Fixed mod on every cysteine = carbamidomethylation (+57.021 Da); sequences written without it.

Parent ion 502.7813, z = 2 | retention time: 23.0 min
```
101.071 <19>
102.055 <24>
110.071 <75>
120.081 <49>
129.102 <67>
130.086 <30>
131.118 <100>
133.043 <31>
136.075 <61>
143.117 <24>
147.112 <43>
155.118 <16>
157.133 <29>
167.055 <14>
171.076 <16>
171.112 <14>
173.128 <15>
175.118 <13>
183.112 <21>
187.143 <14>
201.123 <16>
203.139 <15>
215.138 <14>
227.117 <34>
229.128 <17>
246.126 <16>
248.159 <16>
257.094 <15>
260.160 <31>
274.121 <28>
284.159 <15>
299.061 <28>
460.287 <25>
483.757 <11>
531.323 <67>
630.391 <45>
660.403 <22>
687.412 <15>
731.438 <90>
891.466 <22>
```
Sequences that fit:
  LCTVATLRA | almost certain, 99%
PTMs: only the fixed ones | Formula: C42H77N13O13S | Precursor mass error: -0.4 ppm | Intensity explained: 28% | Cleavages seen: 5 of 8 | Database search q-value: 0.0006 | Protein match: Albumin (ALB, P35747) | Peptide ends: one end was not made by the enzyme
Matched peaks:
C(cam) immonium 133.04
y2-17 229.13
a2 246.13
b2 274.12
y4 460.29
y5 531.32
y6 630.39
y7 731.44
y8 891.47

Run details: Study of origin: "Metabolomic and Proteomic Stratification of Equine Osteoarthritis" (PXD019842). Derived from Equus caballus. Recorded for this sample: material: synovial fluid; extract: ProteoMiner depleted. Digestion of the proteins employed trypsin. Tandem mass spectra were obtained on Q Exactive.